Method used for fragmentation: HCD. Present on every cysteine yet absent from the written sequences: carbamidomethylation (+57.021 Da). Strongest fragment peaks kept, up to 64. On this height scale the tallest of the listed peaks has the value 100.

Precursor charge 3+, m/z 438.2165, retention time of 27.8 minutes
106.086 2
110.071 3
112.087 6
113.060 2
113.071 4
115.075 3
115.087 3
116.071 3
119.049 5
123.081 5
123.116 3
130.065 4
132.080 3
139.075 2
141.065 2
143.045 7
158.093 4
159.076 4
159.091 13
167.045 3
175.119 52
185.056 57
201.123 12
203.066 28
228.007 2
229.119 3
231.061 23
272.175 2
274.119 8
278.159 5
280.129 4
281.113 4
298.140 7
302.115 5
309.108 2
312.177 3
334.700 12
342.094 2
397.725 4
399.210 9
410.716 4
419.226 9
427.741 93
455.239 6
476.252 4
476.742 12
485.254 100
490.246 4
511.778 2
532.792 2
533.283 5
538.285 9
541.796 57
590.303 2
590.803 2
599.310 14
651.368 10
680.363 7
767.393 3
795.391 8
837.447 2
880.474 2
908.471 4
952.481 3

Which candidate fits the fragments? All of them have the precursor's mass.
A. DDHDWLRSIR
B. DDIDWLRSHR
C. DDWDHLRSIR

Choice B (DDIDWLRSHR). Looking at matched b and y ions, we get 4 for A, 10 for B and 4 for C.

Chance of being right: 99%
Marked peaks: 485.254 [y7^2], 427.741 [y6^2], 541.796 [y8^2], 175.119 [y1], 203.066 [a2], 231.061 [b2], 599.310 [y9^2], 159.091 [imm. W], 201.123 [int. DI-28], 334.700 [y5^2], 476.742 [y7-17^2], 651.368 [y5-17], 419.226 [y6-17^2], 538.285 [y4-17], 399.210 [y3], 274.119 [int. DW-28], 112.087 [imm. R-17], 302.115 [int. DW], 278.159 [y4^2], 533.283 [y8-17^2], 476.252 [y7-18^2], 158.093 [y1-17], 229.119 [int. DI], 952.481 [y7-17], 312.177 [y2], 110.071 [imm. H], 837.447 [y6-17], 532.792 [y8-18^2], 590.803 [y9-18^2 13C], 590.303 [y9-18^2]